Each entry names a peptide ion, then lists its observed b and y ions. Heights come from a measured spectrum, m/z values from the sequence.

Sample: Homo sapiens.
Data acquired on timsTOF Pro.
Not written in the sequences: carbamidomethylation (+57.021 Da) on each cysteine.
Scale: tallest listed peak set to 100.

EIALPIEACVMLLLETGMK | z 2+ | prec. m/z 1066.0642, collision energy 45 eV
- 314.17 92 = b3
- 427.26 68 = b4
- 436.22 57 = y4
- 524.31 97 = b5
- 565.27 100 = y5
- 637.39 81 = b6
- 678.35 68 = y6
- 766.43 75 = b7
- 791.43 53 = y7
- 837.47 58 = b8
- 904.52 41 = y8
- 1035.56 85 = y9
- 1096.57 56 = b10
- 1365.69 54 = y12
- 1494.74 9 = y13

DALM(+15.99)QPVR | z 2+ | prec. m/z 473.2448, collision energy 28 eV
- 274.19 49 = y2
- 300.16 100 = b3
- 371.24 68 = y3
- 499.30 55 = y4
- 646.33 66 = y5
- 672.30 51 = b6
- 759.42 36 = y6
- 830.46 23 = y7

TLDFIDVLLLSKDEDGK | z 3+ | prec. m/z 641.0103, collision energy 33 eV
- 563.23 46 = y5
- 608.84 100 = y11++
- 691.33 59 = y6
- 722.90 68 = y13++
- 778.36 83 = y7
- 796.43 58 = y14++
- 853.95 53 = y15++
- 891.44 93 = y8
- 917.50 70 = b8
- 1004.53 48 = y9
- 1117.61 47 = y10
- 1331.71 21 = y12

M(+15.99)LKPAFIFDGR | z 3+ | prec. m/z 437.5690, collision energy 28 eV
- 232.14 65 = y2
- 494.24 100 = y4
- 557.31 36 = b5
- 607.32 56 = y5
- 704.38 66 = b6

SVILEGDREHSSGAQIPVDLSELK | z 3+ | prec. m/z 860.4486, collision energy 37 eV
- 413.28 53 = b4
- 476.27 52 = y4
- 507.30 29 = y9++
- 589.36 12 = y5
- 599.34 38 = b6
- 612.30 40 = b11++
- 704.38 31 = y6
- 714.37 48 = b7
- 719.85 58 = b14++
- 783.88 39 = b15++
- 840.42 100 = b16++
- 870.47 19 = b8
- 900.50 59 = y8
- 933.49 34 = y17++
- 938.48 28 = b18++
- 996.00 42 = b19++
- 999.51 26 = b9
- 1013.59 23 = y9
- 1019.51 59 = y19++
- 1084.03 41 = y20++
- 1140.58 31 = y21++
- 1141.65 27 = y10
- 1197.12 25 = y22++
- 1438.69 16 = b14

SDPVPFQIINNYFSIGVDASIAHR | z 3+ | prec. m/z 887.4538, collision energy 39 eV
- 399.19 100 = b4
- 463.25 98 = y9++
- 654.37 86 = y6
- 769.40 80 = y7
- 868.46 86 = y8
- 884.45 61 = b8
- 925.48 88 = y9
- 1125.60 36 = y11
- 1131.59 66 = y20++
- 1663.82 23 = y15

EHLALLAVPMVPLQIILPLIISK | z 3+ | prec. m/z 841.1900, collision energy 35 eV
- 339.20 45 = b6++
- 451.23 39 = b4
- 538.30 25 = b10++
- 564.31 42 = b5
- 587.84 42 = b11++
- 636.36 44 = b12++
- 670.45 50 = y6
- 674.45 35 = y12++
- 677.40 25 = b6
- 748.44 41 = b7
- 783.53 34 = y7
- 813.48 50 = b15++
- 838.03 42 = y15++
- 847.50 39 = b8
- 896.62 100 = y8
- 1009.70 56 = y9
- 1075.60 19 = b10
- 1174.67 33 = b11
- 1347.90 48 = y12

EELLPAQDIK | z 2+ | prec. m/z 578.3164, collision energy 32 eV
- 259.09 46 = b2
- 260.20 15 = y2
- 372.18 19 = b3
- 375.22 20 = y3
- 485.26 16 = b4
- 503.28 21 = y4
- 574.32 18 = y5
- 653.35 10 = b6
- 671.37 100 = y6
- 784.46 31 = y7
- 897.54 16 = y8

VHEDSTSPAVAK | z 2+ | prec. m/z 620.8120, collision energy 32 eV
- 485.31 31 = y5
- 572.34 52 = y6
- 756.32 63 = b7
- 875.45 16 = y9
- 1004.49 100 = y10
- 1023.47 58 = b10

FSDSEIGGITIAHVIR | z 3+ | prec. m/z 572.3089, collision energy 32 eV
- 524.33 87 = y4
- 575.36 100 = y11++
- 595.37 70 = y5
- 708.45 85 = y6
- 784.43 85 = y15++
- 809.50 67 = y7
- 922.58 70 = y8
- 979.60 53 = y9
- 1036.63 57 = y10

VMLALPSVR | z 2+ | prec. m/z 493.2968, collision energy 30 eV
- 231.12 100 = b2
- 361.22 48 = y3
- 458.27 80 = y4
- 571.36 68 = y5
- 642.39 66 = y6
- 755.48 87 = y7
- 886.52 42 = y8